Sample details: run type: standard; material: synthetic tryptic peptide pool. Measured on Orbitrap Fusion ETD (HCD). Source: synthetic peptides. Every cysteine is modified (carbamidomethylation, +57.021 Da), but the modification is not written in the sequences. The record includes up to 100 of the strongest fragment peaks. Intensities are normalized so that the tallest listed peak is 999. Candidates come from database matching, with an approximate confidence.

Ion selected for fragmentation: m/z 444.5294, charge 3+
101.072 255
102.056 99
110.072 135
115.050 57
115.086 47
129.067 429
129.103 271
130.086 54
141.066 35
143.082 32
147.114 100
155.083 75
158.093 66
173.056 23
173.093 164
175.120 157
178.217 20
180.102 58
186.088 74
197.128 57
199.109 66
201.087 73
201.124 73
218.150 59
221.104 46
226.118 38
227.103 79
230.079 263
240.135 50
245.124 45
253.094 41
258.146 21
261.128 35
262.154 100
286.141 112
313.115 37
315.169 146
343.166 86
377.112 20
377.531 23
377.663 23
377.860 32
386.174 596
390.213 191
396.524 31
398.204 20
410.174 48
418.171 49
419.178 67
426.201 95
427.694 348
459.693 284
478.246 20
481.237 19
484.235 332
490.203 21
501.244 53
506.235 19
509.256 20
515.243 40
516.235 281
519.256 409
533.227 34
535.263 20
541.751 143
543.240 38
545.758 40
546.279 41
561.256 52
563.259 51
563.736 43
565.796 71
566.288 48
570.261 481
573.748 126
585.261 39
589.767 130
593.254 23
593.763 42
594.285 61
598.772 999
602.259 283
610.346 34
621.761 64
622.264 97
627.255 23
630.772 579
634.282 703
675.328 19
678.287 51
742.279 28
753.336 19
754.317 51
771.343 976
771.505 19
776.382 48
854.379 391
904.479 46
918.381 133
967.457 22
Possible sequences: {"AGGDLM(+15.99)HRDEQS": 0.80, "AGGDLM(+15.99)HDREQS": 0.20}
The order of two neighbouring residues is in doubt.
Precursor neutral mass: 1330.566 Da
Peaks accounted for for the first candidate: y5 at 634.282; y6 at 771.343; y6^2 at 386.174; y7 at 918.381; y7^2 at 459.693; y8^2 at 516.235; y9^2 at 573.748; y10^2 at 602.259; y11^2 at 630.772; b2 at 129.067; b3 at 186.088; y6-18 at 753.336; y6-17 at 754.317; y6-17^2 at 377.663; y7-64 at 854.379; y7-64^2 at 427.694; y8-64 at 967.457; y8-64^2 at 484.235; y9-64^2 at 541.751; y10-64^2 at 570.261; y10-18^2 at 593.254; y11-64^2 at 598.772; y11-18^2 at 621.761; a2 at 101.072; a3 at 158.093; int. GG at 115.050; int. GD at 173.056; int. GGD at 230.079; int. LM(+15.99) at 261.128; int. GDL at 286.141; int. GGDL at 343.166; immonium E at 102.056; immonium H at 110.072; y11-18^2 iso1 at 622.264